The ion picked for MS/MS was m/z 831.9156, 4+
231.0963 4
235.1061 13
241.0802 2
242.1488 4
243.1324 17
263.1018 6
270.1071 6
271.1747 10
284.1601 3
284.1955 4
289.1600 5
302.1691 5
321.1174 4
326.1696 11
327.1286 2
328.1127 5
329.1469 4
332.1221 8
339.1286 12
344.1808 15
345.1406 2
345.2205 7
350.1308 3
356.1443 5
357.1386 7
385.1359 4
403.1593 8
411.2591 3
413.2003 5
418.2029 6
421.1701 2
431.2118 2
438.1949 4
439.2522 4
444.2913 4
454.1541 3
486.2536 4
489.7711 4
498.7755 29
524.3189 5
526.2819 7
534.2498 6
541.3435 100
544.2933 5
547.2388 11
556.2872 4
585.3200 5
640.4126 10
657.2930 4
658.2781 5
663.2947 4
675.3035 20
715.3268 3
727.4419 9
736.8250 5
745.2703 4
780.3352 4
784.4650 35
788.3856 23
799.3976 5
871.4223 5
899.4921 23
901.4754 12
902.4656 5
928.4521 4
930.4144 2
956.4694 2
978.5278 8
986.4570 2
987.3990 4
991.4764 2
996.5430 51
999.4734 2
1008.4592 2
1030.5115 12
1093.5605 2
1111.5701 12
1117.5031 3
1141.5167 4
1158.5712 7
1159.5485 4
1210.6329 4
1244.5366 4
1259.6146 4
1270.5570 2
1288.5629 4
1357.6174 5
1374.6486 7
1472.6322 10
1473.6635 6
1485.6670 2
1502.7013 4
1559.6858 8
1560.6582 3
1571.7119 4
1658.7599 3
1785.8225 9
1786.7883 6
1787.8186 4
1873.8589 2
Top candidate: LETLSPEEMEELEKELDVVDPDGSVPVGLR
Assignment confidence: almost certain
PTMs: none | Calculated monoisotopic mass: 3323.6330 Da | Precursor error: +0.1 ppm | Bond coverage: 17 of 29 | Protein: Leiomodin-1 (LMOD1, P29536) | Location: 21-50 | Species: Homo sapiens
Peaks accounted for:
* 345.22 = y3
* 444.29 = y4
* 541.34 = y5
* 271.17 = y5(2+)
* 640.41 = y6
* 727.44 = y7
* 784.47 = y8
* 899.49 = y9
* 996.54 = y10
* 498.78 = y10(2+)
* 1111.57 = y11
* 556.29 = y11(2+)
* 1210.63 = y12
* 243.13 = b2
* 344.18 = b3
* 544.29 = b5
* 1288.56 = b11
* 1658.76 = b14
* 1787.82 = b15
* 1008.46 = b17(2+)
* 524.32 = y5-NH3
* 978.53 = y10-H2O
* 489.77 = y10-H2O(2+)
* 1093.56 = y11-H2O
* 326.17 = b3-H2O
* 439.25 = b4-H2O
* 526.28 = b5-H2O
* 1141.52 = b10-H2O
* 1270.56 = b11-H2O
* 999.47 = b17-H2O(2+)
* 231.10 = int. ET
* 270.11 = int. PDG
* 284.16 = int. SVP
* 302.17 = int. TLS
* 328.11 = int. DPD
* 356.14 = int. PEE
* 357.14 = int. PDGS
* 385.14 = int. DPDG
* 431.21 = int. ETLS
* 486.25 = int. KELD
* 745.27 = int. PEEMEE

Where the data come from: Sampled organism(s): Homo sapiens. Experimental condition: material: saphenous vein tissue; clinical group: normal saphenous vein; extract: 0.5 M NaCl extract. Tandem mass spectra were obtained by HCD.